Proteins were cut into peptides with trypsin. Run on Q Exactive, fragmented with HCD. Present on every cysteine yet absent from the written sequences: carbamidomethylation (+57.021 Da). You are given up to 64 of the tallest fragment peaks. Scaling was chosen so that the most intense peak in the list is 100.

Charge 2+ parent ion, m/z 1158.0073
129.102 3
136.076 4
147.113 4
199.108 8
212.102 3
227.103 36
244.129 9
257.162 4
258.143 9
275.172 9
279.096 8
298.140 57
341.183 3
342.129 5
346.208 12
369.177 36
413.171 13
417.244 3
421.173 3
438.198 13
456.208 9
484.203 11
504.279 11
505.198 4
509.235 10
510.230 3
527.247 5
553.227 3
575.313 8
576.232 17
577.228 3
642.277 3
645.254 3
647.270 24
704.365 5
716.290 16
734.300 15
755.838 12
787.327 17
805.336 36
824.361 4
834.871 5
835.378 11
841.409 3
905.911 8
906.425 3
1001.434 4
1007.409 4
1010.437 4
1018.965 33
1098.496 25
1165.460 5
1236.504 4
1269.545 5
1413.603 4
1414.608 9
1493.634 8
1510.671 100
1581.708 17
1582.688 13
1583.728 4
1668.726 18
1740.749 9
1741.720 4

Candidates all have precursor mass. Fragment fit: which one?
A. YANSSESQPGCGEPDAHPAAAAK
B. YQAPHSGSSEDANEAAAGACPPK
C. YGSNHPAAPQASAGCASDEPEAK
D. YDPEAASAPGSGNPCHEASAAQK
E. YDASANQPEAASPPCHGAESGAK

D, peptide YDPEAASAPGSGNPCHEASAAQK. Matched b and y ions per candidate: 1 for A, 1 for B, 1 for C, 25 for D and 4 for E.

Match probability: 99%
What each peak is:
y(15)+ 1510.671
int PEA 298.140
b(8)+ 805.336
int PEAA 369.177
int PE 227.103
y(21)++ 1018.965
y(10)+ 1098.496
b(6)+ 647.270
y(17)+ 1668.726
y(16)+ 1581.708
b(8)-H2O+ 787.327
b(5)+ 576.232
b(7)-H2O+ 716.290
b(7)+ 734.300
y(3)+ 346.208
y(15)++ 755.838
y(5)+ 504.279
int PEAAS 456.208
y(2)-NH3+ 258.143
y(2)+ 275.172
int PE-CO 199.108
y(15)-NH3+ 1493.634
y(19)++ 905.911
y(6)+ 575.313
b(2)+ 279.096
y(12)+ 1269.545
int PEAASA 527.247
int DPE 342.129
y(7)+ 704.365
y(17)++ 834.871
y(2)-H2O+ 257.162
b(4)+ 505.198
y(21)-NH3++ 1010.437
y(1)+ 147.113
y(9)+ 1001.434
Imm-Y 136.076
y(14)+ 1413.603
y(1)-H2O+ 129.102
int NP 212.102
y(8)+ 841.409
y(4)+ 417.244
int PGSGNP 510.230